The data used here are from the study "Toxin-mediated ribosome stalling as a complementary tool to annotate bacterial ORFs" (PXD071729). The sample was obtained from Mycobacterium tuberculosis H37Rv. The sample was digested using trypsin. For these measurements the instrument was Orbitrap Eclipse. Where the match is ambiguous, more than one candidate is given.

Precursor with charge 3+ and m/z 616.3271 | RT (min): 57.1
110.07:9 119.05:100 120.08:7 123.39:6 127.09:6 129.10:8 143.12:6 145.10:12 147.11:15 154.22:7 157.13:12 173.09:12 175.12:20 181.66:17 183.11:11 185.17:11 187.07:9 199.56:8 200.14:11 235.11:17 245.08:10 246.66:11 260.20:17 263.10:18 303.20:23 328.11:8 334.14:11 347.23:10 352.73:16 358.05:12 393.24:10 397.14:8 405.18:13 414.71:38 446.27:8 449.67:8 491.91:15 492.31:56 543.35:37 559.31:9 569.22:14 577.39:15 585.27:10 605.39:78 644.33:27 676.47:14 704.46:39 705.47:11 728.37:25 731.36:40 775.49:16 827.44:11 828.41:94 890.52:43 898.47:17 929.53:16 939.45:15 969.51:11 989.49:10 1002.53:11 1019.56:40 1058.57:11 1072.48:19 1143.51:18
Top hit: RHVVIVADEPSGPDDLK
How sure: 0.99
Lower-ranked matches: none close
Monoisotopic mass: 1845.9585 Da
Error: +0.5 ppm
Intensity explained: 59%
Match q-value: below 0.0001
Order not shown by the fragments: R1-V3, G12-D15
Assigned peaks: 110.07 = immonium H | 129.10 = y1-H2O+ | 147.11 = y1+ | 187.07 = int. AD | 245.08 = int. DE | 246.66 = b4++ | 260.20 = y2+ | 303.20 = b5++ | 328.11 = int. PDD | 352.73 = b6++ | 393.24 = b3+ | 414.71 = y8++ | 492.31 = b4+ | 569.22 = int. PSGPDD | 577.39 = a5+ | 605.39 = b5+ | 644.33 = y6+ | 676.47 = a6+ | 704.46 = b6+ | 728.37 = b14-NH3++ | 731.36 = y7+ | 775.49 = b7+ | 828.41 = y8+ | 890.52 = b8+ | 939.45 = y9-H2O+ | 1002.53 = b9-NH3+ | 1019.56 = b9+ | 1072.48 = y10+ | 1143.51 = y11+
Probable second peptide in the scan: DFAAVSSHELR, charge 2, m/z 616.31; its peaks: 175.12 = y1+ | 263.10 = b2+ | 334.14 = b3+ | 405.18 = b4+ | 827.44 = y7+ | 898.47 = y8+ | 969.51 = y9+